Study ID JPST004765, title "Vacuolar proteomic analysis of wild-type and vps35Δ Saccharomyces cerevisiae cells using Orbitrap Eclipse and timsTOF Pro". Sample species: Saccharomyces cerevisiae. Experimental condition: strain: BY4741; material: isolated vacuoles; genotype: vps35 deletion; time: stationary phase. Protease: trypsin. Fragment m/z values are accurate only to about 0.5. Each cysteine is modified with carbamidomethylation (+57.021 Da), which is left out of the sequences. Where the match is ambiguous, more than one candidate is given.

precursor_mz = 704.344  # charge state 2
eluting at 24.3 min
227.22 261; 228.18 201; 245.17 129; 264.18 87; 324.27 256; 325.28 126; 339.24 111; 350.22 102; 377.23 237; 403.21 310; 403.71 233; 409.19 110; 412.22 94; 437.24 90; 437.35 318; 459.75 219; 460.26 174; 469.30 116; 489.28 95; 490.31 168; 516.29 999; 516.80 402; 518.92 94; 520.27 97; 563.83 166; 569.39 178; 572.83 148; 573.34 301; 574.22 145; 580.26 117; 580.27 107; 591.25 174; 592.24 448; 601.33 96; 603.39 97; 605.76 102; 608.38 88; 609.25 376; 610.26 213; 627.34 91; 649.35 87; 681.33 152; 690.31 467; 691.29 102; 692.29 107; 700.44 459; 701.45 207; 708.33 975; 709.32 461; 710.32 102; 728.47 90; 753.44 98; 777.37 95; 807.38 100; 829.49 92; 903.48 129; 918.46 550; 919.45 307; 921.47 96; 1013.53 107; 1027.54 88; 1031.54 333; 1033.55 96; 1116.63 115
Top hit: QYDSDVPLLLMN
ID confidence: 0.99
Other possibilities: none
Mods: none | Monoisotopic mass: 1406.6752 Da | Source protein: UTP--glucose-1-phosphate uridylyltransferase (UGP1, P32861) | Precursor neutral mass: 1406.673 Da | Specificity: one end was not made by the enzyme | Order not fixed by the main ion series: Q1-Y2, D3-D5, L10-N12
Peak identities:
y3: 377.23
y4: 490.31
y5: 603.39
y6: 700.44
y10: 1116.63
b5: 609.25
b6: 708.33
b8: 918.46
b9: 1031.54
b5-18: 591.25
b5-17: 592.24
b6-18: 690.31
b9-18: 1013.53
a7: 777.37
y2 or a2: 264.18
y6 iso1: 701.45
b6 iso1: 709.32
b8 iso1: 919.45